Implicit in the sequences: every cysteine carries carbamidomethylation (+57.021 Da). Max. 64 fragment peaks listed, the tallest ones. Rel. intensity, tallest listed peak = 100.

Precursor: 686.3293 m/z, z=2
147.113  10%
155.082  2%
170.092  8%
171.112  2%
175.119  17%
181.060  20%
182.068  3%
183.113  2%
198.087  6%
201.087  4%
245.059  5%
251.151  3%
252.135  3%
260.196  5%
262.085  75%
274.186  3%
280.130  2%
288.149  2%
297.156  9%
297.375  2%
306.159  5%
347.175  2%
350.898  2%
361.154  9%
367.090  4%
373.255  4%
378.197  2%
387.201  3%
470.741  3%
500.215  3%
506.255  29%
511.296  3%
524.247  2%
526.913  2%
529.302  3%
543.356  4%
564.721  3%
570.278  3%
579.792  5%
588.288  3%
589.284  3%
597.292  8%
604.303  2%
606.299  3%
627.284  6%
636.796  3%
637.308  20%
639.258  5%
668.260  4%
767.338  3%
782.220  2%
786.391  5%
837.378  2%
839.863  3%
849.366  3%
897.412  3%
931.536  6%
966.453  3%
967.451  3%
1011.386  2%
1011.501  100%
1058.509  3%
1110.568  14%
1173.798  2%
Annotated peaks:
175.119: y1
274.186: y2
373.255: y3
543.356: y5
786.391: y6
1011.501: y8
506.255: y8++
1110.568: y9
262.085: b2
361.154: b3
198.087: b2-CH4SO
245.059: b2-NH3
297.156: b3-CH4SO
171.112: AV internal
Candidates: {"NM(ox)VPQY(ph)AVVVR": "99%"}
Elemental formula: C57H95N16O19PS; Source protein: Sodium/potassium-transporting ATPase subunit alpha (A4LAB2); Residues: 168-178; Precursor neutral mass: 1370.644 Da; Stretches of unproven order: N1-M2, P4-Q5, A7-V8

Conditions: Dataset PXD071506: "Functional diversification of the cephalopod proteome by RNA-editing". Species listed for the study: Homo sapiens and Doryteuthis pealeii. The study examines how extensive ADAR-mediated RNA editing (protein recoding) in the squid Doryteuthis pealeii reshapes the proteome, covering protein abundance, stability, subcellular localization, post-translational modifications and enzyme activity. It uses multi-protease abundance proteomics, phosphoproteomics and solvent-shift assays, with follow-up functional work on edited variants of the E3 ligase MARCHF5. The peptides come from proteins digested with trypsin. These are HCD spectra acquired on Orbitrap Exploris 480.